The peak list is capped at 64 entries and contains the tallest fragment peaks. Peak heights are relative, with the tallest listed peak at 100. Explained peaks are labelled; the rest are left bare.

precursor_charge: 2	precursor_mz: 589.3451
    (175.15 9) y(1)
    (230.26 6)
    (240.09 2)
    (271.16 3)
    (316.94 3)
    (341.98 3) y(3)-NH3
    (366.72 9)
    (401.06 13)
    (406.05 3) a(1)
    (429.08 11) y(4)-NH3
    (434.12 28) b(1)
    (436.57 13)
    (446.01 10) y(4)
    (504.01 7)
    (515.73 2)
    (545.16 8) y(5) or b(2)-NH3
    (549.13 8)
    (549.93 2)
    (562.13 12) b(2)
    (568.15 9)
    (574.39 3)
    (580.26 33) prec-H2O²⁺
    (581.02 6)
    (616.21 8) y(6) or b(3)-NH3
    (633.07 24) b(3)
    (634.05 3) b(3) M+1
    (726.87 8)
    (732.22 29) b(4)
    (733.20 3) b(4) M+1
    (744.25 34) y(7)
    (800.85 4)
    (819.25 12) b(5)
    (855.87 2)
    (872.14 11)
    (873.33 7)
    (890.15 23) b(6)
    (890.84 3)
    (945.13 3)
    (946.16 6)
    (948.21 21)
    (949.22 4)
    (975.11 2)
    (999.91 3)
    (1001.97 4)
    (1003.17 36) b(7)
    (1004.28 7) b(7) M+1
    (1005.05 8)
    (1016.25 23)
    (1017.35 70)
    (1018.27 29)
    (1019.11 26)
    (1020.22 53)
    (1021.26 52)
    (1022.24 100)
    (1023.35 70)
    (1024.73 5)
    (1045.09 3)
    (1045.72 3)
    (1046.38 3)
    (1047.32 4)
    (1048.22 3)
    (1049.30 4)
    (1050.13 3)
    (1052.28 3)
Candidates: {"[TMTpro]-EQAVSALR": "99%"}
Chemical formula: C44[13C]7H89N13[15N]2O16 | Calculated monoisotopic mass: 1176.6787 Da | Explained intensity: 32% | Backbone bonds with an ion: 7 of 7 | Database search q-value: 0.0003 | Precursor neutral mass: 1176.676 Da

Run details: The biological source of the sample is Bacillus phage SPO1. Digestion: trypsin. Acquisition: CID on Orbitrap Eclipse. Fragment m/z values are accurate only to about 0.5.